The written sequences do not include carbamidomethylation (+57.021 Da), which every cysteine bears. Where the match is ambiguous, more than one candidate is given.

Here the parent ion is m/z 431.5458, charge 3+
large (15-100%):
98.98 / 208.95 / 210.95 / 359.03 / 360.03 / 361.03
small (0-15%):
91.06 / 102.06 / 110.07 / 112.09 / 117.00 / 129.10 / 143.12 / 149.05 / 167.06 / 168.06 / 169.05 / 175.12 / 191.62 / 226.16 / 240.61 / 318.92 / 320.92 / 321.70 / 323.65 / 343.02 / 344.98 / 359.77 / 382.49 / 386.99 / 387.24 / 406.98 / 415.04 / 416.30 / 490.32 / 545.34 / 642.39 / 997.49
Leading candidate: KPS[+79.9663]EEPELKR
ID confidence: 0.90
Formula: C52H90N15O21P; Monoisotopic mass: 1291.6173 Da; Matched intensity: 9%; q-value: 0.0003; Source protein: FHA domain-containing protein (mcrs-1, G5ED60); Residues: 78-87; Observed mass: 1291.616 Da; Stretches of unproven order: K1-P2, S3-E5, L8-K9
Peaks accounted for: y1 175.12 | y5^2+ 321.70 | b2 226.16 | imm. E 102.06 | imm. R-17 112.09 | y3 416.30 | y5 642.39 | y4 545.34

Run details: The sample derives from Caenorhabditis elegans. The sample: material: whole animals, neuronal proteins labelled by TurboID; genotype: pan-neuronal pkc-1(A160E) gain of function; pan-neuronal TurboID; time: young adult; extract: streptavidin-enriched proteins, phosphopeptides. The protease here was trypsin. Spectra were acquired by HCD fragmentation; the instrument was Q Exactive HF.